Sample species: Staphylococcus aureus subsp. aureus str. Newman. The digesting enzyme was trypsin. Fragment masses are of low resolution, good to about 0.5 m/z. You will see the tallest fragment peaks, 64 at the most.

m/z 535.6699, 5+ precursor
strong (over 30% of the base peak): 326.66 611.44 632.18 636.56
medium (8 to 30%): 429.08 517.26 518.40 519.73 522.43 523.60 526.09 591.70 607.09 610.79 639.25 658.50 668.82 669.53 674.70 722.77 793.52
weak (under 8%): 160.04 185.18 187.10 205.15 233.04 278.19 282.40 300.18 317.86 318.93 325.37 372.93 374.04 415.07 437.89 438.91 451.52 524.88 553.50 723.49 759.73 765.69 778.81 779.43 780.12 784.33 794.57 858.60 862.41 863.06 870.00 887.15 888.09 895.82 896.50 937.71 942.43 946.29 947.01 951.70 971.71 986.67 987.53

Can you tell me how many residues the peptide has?
The peptide has 22 residues.

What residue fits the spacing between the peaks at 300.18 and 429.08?
The gap is 128.90, which matches glutamate (E), residue mass 129.04.

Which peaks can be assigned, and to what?
326.66: y5++ | 591.70: y15+++ | 722.77: y12++ | 658.50: y11++ | 429.08: y3 | 300.18: y2 | 862.41: b14++ | 233.04: b2 | 887.15: y15++

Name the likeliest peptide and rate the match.
MTFK(+8.01)QEENTIEVVR(+10.01)PSDSK(+8.01)EDR(+10.01), probability 99%